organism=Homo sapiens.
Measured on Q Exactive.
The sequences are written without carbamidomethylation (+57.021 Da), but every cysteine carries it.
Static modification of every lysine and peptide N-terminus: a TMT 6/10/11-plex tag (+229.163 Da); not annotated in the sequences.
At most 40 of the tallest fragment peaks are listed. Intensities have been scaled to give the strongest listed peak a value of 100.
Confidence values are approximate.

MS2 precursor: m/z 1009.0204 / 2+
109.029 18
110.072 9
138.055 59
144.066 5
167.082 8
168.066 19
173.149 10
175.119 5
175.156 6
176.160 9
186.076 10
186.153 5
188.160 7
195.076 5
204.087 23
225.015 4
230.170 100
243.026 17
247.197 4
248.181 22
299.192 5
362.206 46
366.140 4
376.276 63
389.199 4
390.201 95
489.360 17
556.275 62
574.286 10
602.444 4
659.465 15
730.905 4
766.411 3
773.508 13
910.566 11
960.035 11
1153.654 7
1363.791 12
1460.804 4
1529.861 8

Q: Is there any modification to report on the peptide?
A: Yes, this peptide has phosphorylation on S3.

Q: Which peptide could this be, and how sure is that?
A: CPS[Phospho]PINEHNGLIK, very high, 99%

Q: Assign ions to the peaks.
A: 376.276 [y(1)]; 489.360 [y(2)]; 602.444 [y(3)]; 659.465 [y(4)]; 773.508 [y(5)]; 910.566 [y(6)]; 1153.654 [y(8)]; 1363.791 [y(10)]; 390.201 [b(1)]; 1529.861 [y(12)-H3PO4]; 556.275 [b(3)-H3PO4]; 766.411 [b(5)-H3PO4]; 362.206 [a(1)]; 960.035 [p-H3PO4^2]; 110.072 [Imm-H]; 230.170 [whole tag]

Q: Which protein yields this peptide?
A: Fibronectin type-III domain-containing protein 3A (FNDC3A, Q9Y2H6), residues 211 to 223.

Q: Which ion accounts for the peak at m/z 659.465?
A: The annotation at m/z 659.465 is y(4), which stands for the last 4 residues (GLIK), charge 1+.

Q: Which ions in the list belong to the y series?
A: y1, y2, y3, y4, y5, y6, y8 and y10.

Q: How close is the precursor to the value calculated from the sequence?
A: By calculation the m/z is 1009.0207, which means an error of -0.3 ppm.